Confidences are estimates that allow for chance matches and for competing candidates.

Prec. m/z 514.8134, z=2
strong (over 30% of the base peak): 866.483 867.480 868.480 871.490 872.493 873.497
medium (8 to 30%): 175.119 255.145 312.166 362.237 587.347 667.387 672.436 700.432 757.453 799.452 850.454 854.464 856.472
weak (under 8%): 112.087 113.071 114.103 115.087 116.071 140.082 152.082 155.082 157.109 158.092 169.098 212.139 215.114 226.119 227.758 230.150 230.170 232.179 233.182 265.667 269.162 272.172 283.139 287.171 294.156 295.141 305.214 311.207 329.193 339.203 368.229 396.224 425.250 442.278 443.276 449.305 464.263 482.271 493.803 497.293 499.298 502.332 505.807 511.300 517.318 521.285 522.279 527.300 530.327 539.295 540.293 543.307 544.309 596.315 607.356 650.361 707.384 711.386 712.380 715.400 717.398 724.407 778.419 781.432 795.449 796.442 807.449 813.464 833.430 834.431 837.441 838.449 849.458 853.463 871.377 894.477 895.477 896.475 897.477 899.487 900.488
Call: (tmtpro)-GPAGLGPR (99%)
Modifications: a TMTpro tag on the N-terminus
Monoisotopic mass: 1027.6099 Da
Explained intensity: 24%
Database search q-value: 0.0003
Species: Homo sapiens
Precursor neutral mass: 1027.612 Da
Order not shown by the fragments: P2-A3
Fragment assignments:
| m/z | ion |
|---|---|
| 112.087 | immonium R-NH3 |
| 157.109 | y1-H2O |
| 158.092 | y1-NH3 |
| 175.119 | y1 |
| 226.119 | internal PAG |
| 255.145 | y2-NH3 |
| 272.172 | y2 |
| 305.214 | whole tag |
| 312.166 | y3-NH3 |
| 329.193 | y3 |
| 339.203 | internal PAGL |
| 362.237 | b1 |
| 396.224 | internal PAGLG |
| 425.250 | y4-NH3 |
| 442.278 | y4 |
| 482.271 | y5-NH3 |
| 499.298 | y5 |
| 502.332 | a3 |
| 505.807 | parent-H2O++ |
| 530.327 | b3 |
| 587.347 | b4 |
| 650.361 | y7-NH3 |
| 667.387 | y7 |
| 672.436 | a5 |
| 700.432 | b5 |
| 757.453 | b6 |

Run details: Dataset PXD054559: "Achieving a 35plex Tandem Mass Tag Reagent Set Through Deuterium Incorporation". The specimen is from Homo sapiens. Protease: trypsin. The peptide ions were fragmented by HCD.